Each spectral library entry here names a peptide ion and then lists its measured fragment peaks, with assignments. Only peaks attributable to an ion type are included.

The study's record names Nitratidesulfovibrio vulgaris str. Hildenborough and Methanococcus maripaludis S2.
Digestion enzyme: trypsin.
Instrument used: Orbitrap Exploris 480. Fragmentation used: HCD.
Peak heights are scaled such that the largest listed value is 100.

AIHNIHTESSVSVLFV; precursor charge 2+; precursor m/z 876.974
110.072  4 (immonium H);
120.081  12 (immonium F);
233.166  6 (int. LF-CO);
261.161  6 (int. LF);
265.156  12 (y2+);
322.190  3 (b3+);
502.256  3 (b9++);
536.763  10 (b10-H2O++);
545.769  9 (b10++);
549.316  4 (b5+);
586.299  15 (b11-H2O++);
595.305  9 (b11++);
629.815  100 (b12-H2O++);
638.821  34 (b12++);
679.350  40 (b13-H2O++);
686.375  5 (b6+);
688.355  10 (b13++);
744.898  10 (b14++);
916.467  4 (b8+);
1003.494  3 (b9+);
1072.526  3 (b10-H2O+);
1171.588  5 (b11-H2O+);
1189.605  4 (b11+);
1258.626  9 (b12-H2O+);
1276.632  4 (b12+);
1357.697  8 (b13-H2O+);
1375.698  4 (b13+);
1488.780  6 (b14+)
ID confidence: near certain

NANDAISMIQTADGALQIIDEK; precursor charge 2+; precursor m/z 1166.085
129.103  16 (y1-H2O+);
186.088  30 (b2+);
258.146  15 (y2-H2O+);
276.157  29 (y2+);
301.116  35 (int. AND);
372.153  17 (int. ANDA);
391.184  62 (y3+);
415.158  45 (b4+);
469.170  58 (b5-NH3+);
486.195  100 (b5+);
504.269  70 (y4+);
571.286  18 (a6+);
582.255  40 (b6-NH3+);
599.281  49 (b6+);
617.354  50 (y5+);
668.305  16 (b7-H2O+);
745.412  42 (y6+);
799.346  26 (b8-H2O+);
800.329  29 (b8-NH3+);
817.355  25 (b8+);
858.503  41 (y7+);
913.416  17 (b9-NH3+);
986.558  70 (y9+);
1101.584  50 (y10+);
1172.623  52 (y11+);
1273.671  75 (y12+);
1383.727  16 (y13-H2O+);
1384.708  49 (y13-NH3+);
1401.732  71 (y13+);
1514.809  58 (y14+);
1645.858  22 (y15+);
1732.899  63 (y16+)
ID confidence: near certain

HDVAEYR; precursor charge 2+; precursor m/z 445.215
110.072  100 (immonium H);
175.120  21 (y1+);
253.094  41 (b2+);
321.159  6 (y2-NH3+);
334.153  8 (b3-H2O+);
338.184  33 (y2+);
352.162  7 (b3+);
538.263  20 (y4+);
552.241  12 (b5+);
637.333  54 (y5+);
715.305  8 (b6+);
752.361  89 (y6+)
ID confidence: near certain